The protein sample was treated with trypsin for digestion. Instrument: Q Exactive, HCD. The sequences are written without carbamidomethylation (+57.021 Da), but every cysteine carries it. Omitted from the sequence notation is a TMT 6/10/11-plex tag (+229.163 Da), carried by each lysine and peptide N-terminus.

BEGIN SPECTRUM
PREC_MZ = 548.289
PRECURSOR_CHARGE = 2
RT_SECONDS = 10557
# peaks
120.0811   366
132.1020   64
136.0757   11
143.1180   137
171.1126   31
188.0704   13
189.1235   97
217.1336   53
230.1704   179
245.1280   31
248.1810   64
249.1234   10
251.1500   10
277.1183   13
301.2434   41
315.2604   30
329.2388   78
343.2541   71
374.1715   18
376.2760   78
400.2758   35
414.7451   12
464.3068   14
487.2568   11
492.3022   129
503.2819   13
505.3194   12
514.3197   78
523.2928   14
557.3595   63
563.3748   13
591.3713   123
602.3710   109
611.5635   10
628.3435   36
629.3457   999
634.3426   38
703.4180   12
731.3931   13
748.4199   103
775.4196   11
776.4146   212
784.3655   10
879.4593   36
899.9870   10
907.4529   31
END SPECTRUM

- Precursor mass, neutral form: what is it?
  (m/z − 1.00728) × 2 = 1094.563 Da.

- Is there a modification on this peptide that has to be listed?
  No reportable modification.

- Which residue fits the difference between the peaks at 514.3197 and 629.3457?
  The spacing comes out at 115.0260. That corresponds to aspartate (D), residue mass 115.0269.

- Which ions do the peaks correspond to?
  132.1020 -> y1 +I | 189.1235 -> y2 +G | 343.2541 -> b1 +L | 400.2758 -> b2 +G | 514.3197 -> b3 +N | 629.3457 -> b4 +D | 776.4146 -> b5 +F | 907.4529 -> b6 +M | 171.1126 -> y2-H2O | 315.2604 -> a1 | 748.4199 -> a5 | 879.4593 -> a6 | 120.0811 -> immonium F | 230.1704 -> cleaved tag

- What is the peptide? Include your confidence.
  LGNDFMGI
Conf.: near certain

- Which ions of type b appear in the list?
  b1, b2, b3, b4, b5 and b6.

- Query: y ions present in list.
  y1 and y2.

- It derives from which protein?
  Glyoxalase domain-containing protein 4 (GLOD4, Q9HC38), residues 97 to 104.

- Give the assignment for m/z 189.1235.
  m/z 189.1235, ion y2, the last 2 residues (GI), charge 1+.